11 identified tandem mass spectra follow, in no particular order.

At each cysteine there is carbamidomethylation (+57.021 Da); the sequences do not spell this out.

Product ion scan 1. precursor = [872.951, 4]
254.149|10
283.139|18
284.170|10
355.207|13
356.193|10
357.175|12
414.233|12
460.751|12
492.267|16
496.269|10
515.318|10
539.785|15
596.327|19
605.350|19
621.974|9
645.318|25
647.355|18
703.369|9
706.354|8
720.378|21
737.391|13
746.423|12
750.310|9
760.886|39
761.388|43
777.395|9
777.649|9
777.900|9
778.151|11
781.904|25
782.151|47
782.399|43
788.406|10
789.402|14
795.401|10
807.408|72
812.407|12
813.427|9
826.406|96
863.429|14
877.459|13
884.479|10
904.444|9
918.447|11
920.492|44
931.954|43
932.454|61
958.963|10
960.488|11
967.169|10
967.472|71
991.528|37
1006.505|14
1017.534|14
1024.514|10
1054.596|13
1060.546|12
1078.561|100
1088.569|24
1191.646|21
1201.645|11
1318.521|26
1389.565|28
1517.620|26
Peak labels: y2 +HK (284.170), y3 +A (355.207), y4 +H (492.267), y5 +L (605.350), y6 +D (720.378), y7 +S (807.408), y8 +L (920.492), y8^2 (460.751), y9 +A (991.528), y9^2 (496.269), y10 +S (1078.561), y10^2 (539.785), y11 +L (1191.646), y11^2 (596.327), y14^2 +PNA (737.391), y18^2 (967.472), y18^3 (645.318), y30^4 (781.904), y7-H2O (789.402), y10-H2O (1060.546), y18-NH3^2 (958.963), b7-NH3 (761.388), int. PNA (283.139), int. NAVA (356.193), int. VADA (357.175), int. KVAD (414.233), y30^4 M+1 (782.151), y30^4 M+2 (782.399)
First choice: [Acetyl]-HGKKVADALTNAVAHVDDMPNALSALSDLHAHK
Match confidence: very likely, 90%
Chemical formula: C150H242N46O48S
Species: Homo sapiens
Measured neutral mass: 3487.775 Da

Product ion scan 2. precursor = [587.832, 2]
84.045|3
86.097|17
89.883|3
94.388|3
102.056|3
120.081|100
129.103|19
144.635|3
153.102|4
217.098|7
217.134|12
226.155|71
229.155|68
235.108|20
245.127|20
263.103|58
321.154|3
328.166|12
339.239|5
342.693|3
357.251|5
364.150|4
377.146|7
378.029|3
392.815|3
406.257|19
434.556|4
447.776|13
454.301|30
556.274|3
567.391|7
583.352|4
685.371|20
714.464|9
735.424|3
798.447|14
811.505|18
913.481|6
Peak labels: y2 +PL (229.155), y3 +K (357.251), y4 +P (454.301), y5 +L (567.391), y6 +F (714.464), y7 +P (811.505), y7^2 (406.257), b2 +FD (263.103), b3 +T (364.150), y3-H2O (339.239), y8-H2O^2 (447.776), a2 (235.108), int. PF-CO (217.134), int. PK (226.155), int. PF (245.127), imm L/I (86.097), imm F (120.081)
First choice: FDTPFLPKPL
Match confidence: near certain, 99%
Chemical formula: C59H87N11O14
Species: Homo sapiens
Measured neutral mass: 1173.649 Da

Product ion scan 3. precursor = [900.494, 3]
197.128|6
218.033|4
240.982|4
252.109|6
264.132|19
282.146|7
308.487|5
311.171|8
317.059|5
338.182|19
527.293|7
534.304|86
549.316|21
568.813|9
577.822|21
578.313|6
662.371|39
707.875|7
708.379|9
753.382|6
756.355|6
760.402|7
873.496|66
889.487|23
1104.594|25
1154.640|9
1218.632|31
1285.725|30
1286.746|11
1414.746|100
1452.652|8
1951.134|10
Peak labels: y2 +RY (338.182), y4 +PV (534.304), y5 +Q (662.371), y7 +NI (889.487), y9 +SQ (1104.594), y10 +N (1218.632), y12 +PV (1414.746), y12^2 (707.875), b5 (549.316), b7 +PN (760.402), b8 +L (873.496), b12 (1285.725), b10-H2O^2 (527.293), b11-H2O (1154.640), b11-H2O^2 (577.822), b11-NH3^2 (578.313), int. PV (197.128), int. HN (252.109), int. PVN (311.171), y12^2 M+1 (708.379)
First choice: LAIHNPNLPTTLPVNSQNIQPVRY
Match confidence: very likely, 90%
Chemical formula: C121H195N35O35
Species: Homo sapiens
Measured neutral mass: 2698.460 Da

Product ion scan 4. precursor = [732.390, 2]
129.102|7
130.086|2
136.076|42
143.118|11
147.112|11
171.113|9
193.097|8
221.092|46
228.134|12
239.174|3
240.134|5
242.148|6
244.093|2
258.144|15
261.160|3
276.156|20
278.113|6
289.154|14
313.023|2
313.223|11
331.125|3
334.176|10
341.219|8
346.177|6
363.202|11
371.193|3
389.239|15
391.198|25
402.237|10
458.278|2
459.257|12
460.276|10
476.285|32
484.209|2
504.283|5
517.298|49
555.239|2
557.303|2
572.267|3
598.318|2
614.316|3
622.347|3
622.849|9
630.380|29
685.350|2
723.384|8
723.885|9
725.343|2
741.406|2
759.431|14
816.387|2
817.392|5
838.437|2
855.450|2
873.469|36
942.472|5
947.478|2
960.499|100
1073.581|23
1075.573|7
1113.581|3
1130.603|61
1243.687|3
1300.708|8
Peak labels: y1 +K (147.112), y2 +E (276.156), y3 +I (389.239), y4 +A (460.276), y5 +G (517.298), y6 +I (630.380), y7 +E (759.431), y8 +N (873.469), y9 +S (960.499), y10 +L (1073.581), y11 +G (1130.603), y12 +L (1243.687), y12^2 (622.347), y13 +G (1300.708), b2 +YG (221.092), b3 +L (334.176), b4 +G (391.198), b5 +L (504.283), b9 (947.478), y1-H2O (129.102), y1-NH3 (130.086), y2-H2O (258.144), y7-H2O (741.406), y8-H2O (855.450), y11-NH3 (1113.581), b8-H2O (816.387), a2 (193.097), a4 (363.202), a5 (476.285), parent-H2O^2 (723.384), int. GL-CO (143.118), int. GL (171.113), int. GLG (228.134), int. IGA (242.148), int. NE (244.093), int. SNE (331.125), int. GLGL (341.219), int. EIGA (371.193), imm Y (136.076), parent-H2O^2 M+1 (723.885)
First choice: YGLGLSNEIGAIEK
Match confidence: near certain, 99%
Chemical formula: C65H106N16O22
Species: Homo sapiens
Measured neutral mass: 1462.765 Da

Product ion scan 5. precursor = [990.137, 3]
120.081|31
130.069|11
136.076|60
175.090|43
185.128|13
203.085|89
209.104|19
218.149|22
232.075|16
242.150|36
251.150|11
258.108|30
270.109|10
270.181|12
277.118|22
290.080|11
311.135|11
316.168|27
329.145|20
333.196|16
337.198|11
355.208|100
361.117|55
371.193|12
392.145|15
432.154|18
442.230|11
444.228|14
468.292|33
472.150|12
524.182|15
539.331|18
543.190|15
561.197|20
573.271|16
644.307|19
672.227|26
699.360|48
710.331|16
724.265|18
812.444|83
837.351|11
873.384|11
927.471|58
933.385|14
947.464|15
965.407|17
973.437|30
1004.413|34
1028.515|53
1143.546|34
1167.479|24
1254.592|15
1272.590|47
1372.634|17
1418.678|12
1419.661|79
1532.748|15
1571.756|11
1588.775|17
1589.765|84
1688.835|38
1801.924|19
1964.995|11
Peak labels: y2 +AK (218.149), y3 +H (355.208), y4 +I (468.292), y5 +A (539.331), y6 +C (699.360), y7 +L (812.444), y8 +N[Deamidated] (927.471), y9 +T (1028.515), y10 +D (1143.546), y11 +E (1272.590), y12 +F (1419.661), y12^2 (710.331), y13 +L (1532.748), y14 +G (1589.765), y15 +V (1688.835), y16 +L (1801.924), y17 +Y (1964.995), b2 +MA (203.085), b3 +L (316.168), b4 +Q (444.228), b5 +E (573.271), b6 +A (644.307), b8 +CE (933.385), b9 +A (1004.413), b10 +Y (1167.479), y3-H2O (337.198), y11-H2O (1254.592), y14-H2O (1571.756), a2 (175.090), int. AL (185.128), int. HA (209.104), int. AC (232.075), int. LQ (242.150), int. IH (251.150), int. QE (258.108), int. LVG (270.181), int. FE (277.118), int. CE (290.080), int. QEA-H2O (311.135), int. QEA (329.145), int. EAC (361.117), int. LQE (371.193), int. FED (392.145), int. ACEA (432.154), int. ALQE (442.230), int. CEAY (524.182), imm F (120.081), imm Y (136.076)
First choice: MALQEACEAYLVGLFEDTN[Deamidated]LCAIHAK
Match confidence: near certain, 99%
Chemical formula: C129H202N32O42S3
Species: Homo sapiens
Measured neutral mass: 2967.389 Da

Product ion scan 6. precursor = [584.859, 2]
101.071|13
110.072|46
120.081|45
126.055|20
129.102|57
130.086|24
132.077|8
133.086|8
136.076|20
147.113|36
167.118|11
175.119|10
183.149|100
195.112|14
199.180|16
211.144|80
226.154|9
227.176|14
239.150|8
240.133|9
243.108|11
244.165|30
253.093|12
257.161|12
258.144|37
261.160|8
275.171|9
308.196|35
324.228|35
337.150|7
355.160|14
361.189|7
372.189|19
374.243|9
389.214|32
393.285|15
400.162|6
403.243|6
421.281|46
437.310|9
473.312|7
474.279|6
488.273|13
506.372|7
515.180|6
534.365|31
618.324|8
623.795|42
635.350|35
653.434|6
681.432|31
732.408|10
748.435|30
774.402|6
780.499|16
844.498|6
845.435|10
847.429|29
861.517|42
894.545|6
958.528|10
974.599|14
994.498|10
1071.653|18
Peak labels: y1 +K (147.113), y2 +Q (275.171), y3 +N (389.214), y5 +FV (635.350), y6 +I (748.435), y7 +I (861.517), y8 +I (974.599), y9 +P (1071.653), b2 +PP (195.112), b3 +I (308.196), b4 +I (421.281), b5 +I (534.365), b6 +F (681.432), b7 +V (780.499), b8 +N (894.545), y1-H2O (129.102), y1-NH3 (130.086), y2-H2O (257.161), y2-NH3 (258.144), y3-NH3 (372.189), y5-NH3 (618.324), y7-NH3 (844.498), a2 (167.118), a4 (393.285), a5 (506.372), a6 (653.434), int. PI-CO (183.149), int. II-CO (199.180), int. PI (211.144), int. II (227.176), int. NQ (243.108), int. IF (261.160), int. PII (324.228), int. FVN (361.189), int. IIF (374.243), int. PIII (437.310), int. IIFV (473.312), imm Q (101.071), imm F (120.081)
First choice: PPIIIFVNQK
Match confidence: near certain, 99%
Chemical formula: C57H93N13O13
Species: Homo sapiens
Measured neutral mass: 1167.703 Da

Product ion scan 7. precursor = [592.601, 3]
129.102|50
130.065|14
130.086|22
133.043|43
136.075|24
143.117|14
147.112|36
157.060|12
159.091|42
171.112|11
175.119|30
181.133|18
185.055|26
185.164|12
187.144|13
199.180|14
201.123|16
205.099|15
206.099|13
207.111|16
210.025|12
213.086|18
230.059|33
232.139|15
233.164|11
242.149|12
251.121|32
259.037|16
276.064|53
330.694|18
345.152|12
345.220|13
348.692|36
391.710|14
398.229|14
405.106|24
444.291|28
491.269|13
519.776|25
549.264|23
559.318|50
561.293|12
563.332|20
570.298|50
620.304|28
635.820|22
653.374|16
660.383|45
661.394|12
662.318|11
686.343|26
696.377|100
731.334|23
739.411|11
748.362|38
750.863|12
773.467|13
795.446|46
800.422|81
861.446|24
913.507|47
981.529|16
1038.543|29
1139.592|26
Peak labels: y1 +R (175.119), y2 +G (232.139), y3 +L (345.220), y4 +V (444.291), y5 +D (559.318), y6 +H (696.377), y6^2 (348.692), y7 +V (795.446), y7^2 (398.229), y8 +W (981.529), y8^2 (491.269), y9 +G (1038.543), y9^2 (519.776), y10 +T (1139.592), y10^2 (570.298), y11^2 +M (635.820), y12^2 +T (686.343), y13^2 +E (750.863), b2 +CN[Deamidated] (276.064), b3 +E (405.106), y10-H2O^2 (561.293), b2-NH3 (259.037), a1 (133.043), int. LG-CO (143.117), int. LG (171.112), int. TGW (345.152), imm W (159.091)
First choice: CN[Deamidated]ETMTGWVHDVLGR
Match confidence: near certain, 99%
Chemical formula: C74H114N22O25S2
Species: Homo sapiens
Measured neutral mass: 1774.781 Da

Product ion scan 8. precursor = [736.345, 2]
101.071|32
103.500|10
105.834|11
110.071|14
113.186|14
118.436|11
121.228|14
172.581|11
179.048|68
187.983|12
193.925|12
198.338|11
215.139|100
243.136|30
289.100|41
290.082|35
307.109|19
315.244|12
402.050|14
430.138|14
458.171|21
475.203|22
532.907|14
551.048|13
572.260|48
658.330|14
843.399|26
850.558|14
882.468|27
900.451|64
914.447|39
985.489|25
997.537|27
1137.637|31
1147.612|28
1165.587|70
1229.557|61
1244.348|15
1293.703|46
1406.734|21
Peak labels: y1 +C (179.048), y2 +Q (307.109), y4 +PA (475.203), y5 +P (572.260), y7 +RD (843.399), y11 (1229.557), b2 +EL (243.136), b8 (900.451), b11 +PPA (1165.587), y2-H2O (289.100), y2-NH3 (290.082), y4-NH3 (458.171), a2 (215.139), imm Q (101.071)
First choice: ELSDLARDPPAQC
Match confidence: very likely, 90%
Chemical formula: C60H98N18O23S
Species: Homo sapiens
Measured neutral mass: 1470.675 Da

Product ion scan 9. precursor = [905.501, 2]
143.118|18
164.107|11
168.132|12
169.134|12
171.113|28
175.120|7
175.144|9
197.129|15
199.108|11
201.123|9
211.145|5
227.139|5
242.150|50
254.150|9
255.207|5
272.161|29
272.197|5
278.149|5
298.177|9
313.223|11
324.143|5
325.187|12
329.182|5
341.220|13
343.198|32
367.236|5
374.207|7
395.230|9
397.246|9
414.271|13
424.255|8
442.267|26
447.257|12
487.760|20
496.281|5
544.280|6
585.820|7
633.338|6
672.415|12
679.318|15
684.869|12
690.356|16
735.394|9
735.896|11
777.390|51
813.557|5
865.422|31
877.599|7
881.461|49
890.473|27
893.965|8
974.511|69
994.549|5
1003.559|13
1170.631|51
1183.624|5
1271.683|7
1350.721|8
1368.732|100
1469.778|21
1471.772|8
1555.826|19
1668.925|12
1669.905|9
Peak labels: y1 +R (175.120), y6 (679.318), y9 +PVV (974.511), y9^2 (487.760), y11 +PV (1170.631), y11^2 (585.820), y12 +T (1271.683), y13 +P (1368.732), y13^2 (684.869), y14 +T (1469.778), y14^2 (735.394), b2 +GL (171.113), b3 +A (242.150), b4 +V (341.220), b5 +T (442.267), y13-H2O (1350.721), b5-H2O (424.255), a2 (143.118), a4 (313.223), a5 (414.271), int. PV-CO (169.134), int. PV (197.129), int. TP (199.108), int. VT (201.123), int. AVT-H2O (254.150), int. AVT (272.161), int. VTP (298.177), int. VVGS (343.198), int. PTPV (395.230), y14^2 M+1 (735.896)
First choice: GLAVTPTPVPVVGSQMTR
Match confidence: near certain, 99%
Chemical formula: C79H136N22O24S
Species: Homo sapiens
Measured neutral mass: 1808.987 Da

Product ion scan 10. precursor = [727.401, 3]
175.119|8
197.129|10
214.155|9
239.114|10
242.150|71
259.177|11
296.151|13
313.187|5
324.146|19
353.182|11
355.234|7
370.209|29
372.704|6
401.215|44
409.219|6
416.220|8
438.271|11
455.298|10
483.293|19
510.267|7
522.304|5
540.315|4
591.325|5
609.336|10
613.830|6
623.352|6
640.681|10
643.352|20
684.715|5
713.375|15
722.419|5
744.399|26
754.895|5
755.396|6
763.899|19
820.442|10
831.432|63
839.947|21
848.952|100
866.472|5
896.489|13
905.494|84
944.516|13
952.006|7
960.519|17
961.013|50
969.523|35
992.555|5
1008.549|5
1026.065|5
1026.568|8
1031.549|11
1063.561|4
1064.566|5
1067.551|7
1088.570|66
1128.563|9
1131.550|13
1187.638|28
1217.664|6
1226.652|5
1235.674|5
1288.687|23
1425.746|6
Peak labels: y19^2 (1026.568), b3 +GAI (242.150), b4 +Q (370.209), b5 +L (483.293), b6 +G (540.315), b10 (992.555), b13 +VGS (1235.674), y18-H2O^2 (961.013), b4-NH3 (353.182), b6-H2O (522.304), b13-H2O (1217.664), b13-H2O^2 (609.336), a3 (214.155), a5 (455.298), int. AIQ (313.187), int. IQL (355.234), int. GITH (409.219)
First choice: GAIQLGITHTVGSLSTKPERD
Match confidence: very likely, 90%
Chemical formula: C93H158N28O32
Species: Homo sapiens
Measured neutral mass: 2179.181 Da

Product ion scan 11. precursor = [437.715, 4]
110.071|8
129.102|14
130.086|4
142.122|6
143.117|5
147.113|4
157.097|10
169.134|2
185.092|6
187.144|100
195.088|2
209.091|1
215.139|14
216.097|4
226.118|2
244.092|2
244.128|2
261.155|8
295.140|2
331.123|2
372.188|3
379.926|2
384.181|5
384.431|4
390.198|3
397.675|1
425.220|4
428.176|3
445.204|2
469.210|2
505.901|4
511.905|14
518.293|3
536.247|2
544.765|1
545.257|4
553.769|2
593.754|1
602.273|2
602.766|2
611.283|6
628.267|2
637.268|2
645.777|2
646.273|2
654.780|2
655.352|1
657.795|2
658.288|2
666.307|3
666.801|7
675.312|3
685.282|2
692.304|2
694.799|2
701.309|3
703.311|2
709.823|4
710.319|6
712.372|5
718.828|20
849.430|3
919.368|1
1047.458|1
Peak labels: y1 +K (147.113), y2 +N (261.155), y3 +E (390.198), y4 +K (518.293), y5 +H (655.352), y6 +G (712.372), y7 +H (849.430), y7^2 (425.220), y9^2 +QE (553.769), y10^2 +D (611.283), y11^2 +Q (675.312), y12^2 +S (718.828), y13^3 +P (511.905), y13^4 (384.181), b2 +TI (215.139), y1-H2O (129.102), y1-NH3 (130.086), y2-NH3 (244.128), y3-H2O (372.188), y9-H2O^2 (544.765), y9-NH3^2 (545.257), y10-H2O^2 (602.273), y10-NH3^2 (602.766), y11-H2O^2 (666.307), y11-NH3^2 (666.801), y12-H2O^2 (709.823), y12-NH3^2 (710.319), a2 (187.144), int. PS-CO (157.097), int. PS (185.092), int. HG (195.088), int. SQ (216.097), int. QD (244.092), int. SQD (331.123), int. PSQD (428.176), int. PSQDQE (685.282), imm H (110.071), y13^4 M+1 (384.431)
First choice: TIPSQDQEHGHKENK
Match confidence: near certain, 99%
Chemical formula: C72H114N24O27
Species: Homo sapiens
Measured neutral mass: 1746.831 Da

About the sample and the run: The biological source of the sample is Homo sapiens. MS/MS fragmentation: HCD.